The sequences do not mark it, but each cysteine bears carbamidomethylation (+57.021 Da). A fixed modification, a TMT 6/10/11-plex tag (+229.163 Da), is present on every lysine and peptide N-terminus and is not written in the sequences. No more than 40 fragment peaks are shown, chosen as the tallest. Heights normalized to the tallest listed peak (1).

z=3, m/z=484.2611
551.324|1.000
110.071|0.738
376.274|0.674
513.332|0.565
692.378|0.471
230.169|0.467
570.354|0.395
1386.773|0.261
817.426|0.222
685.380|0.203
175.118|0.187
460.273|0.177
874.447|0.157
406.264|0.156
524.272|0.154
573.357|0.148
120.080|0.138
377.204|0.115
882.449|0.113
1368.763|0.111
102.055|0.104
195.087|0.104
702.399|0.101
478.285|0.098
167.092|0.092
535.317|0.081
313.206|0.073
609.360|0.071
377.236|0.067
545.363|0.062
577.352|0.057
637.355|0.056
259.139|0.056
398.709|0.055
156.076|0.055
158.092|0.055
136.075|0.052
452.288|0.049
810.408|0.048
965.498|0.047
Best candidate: M[+15.9949]FIEDGHK
P(correct): 99%
Mods: oxidation on M1; Formula: C59[13C]8H105N13[15N]2O18S; Precursor error: -5.3 ppm; Backbone bonds with an ion: 7 of 7; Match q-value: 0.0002; Taxon: Nematostella vectensis
Fragment ions:
110.071 immonium H
376.274 y1
513.332 y2
230.169 cleaved tag
570.354 y3
817.426 b5-CH4SO
685.380 y4
460.273 b2-CH4SO
874.447 b6-CH4SO
524.272 b2
573.357 b3-CH4SO
120.080 immonium F
377.204 b1
102.055 immonium E
195.087 internal GH
702.399 b4-CH4SO
167.092 internal GH-CO
609.360 a3
637.355 b3
398.709 y5-H2O 2+

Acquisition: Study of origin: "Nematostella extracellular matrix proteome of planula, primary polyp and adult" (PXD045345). The sample was obtained from Nematostella vectensis. The proteins were cleaved with trypsin. Instrument | Q Exactive.